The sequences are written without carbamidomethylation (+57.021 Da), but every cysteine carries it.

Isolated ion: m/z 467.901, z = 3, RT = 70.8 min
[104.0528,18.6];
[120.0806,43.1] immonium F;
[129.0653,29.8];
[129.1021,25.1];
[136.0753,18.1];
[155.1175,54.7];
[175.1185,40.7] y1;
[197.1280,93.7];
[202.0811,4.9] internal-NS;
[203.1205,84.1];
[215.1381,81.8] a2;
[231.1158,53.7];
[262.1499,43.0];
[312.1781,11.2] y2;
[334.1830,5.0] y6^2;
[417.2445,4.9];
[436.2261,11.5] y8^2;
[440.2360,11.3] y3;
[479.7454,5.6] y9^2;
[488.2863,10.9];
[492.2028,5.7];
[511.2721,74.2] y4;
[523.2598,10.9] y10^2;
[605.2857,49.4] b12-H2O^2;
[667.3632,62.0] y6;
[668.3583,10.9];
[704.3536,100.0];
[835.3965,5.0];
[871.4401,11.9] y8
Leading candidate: EINSSGFGVAQHR
Match confidence: very high
Calculated mass: 1400.6797 Da; Share of listed intensity explained: 43%; Bonds covered: 8 of 12; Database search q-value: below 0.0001; Protein's organism: Pseudomonas putida; Order taken from the database: E1-N3, G6-F7, G8-V9

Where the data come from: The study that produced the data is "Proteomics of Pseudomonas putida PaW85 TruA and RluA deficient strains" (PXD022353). Species: Pseudomonas putida KT2440. Proteolysis: trypsin. Instrument = LTQ Orbitrap XL.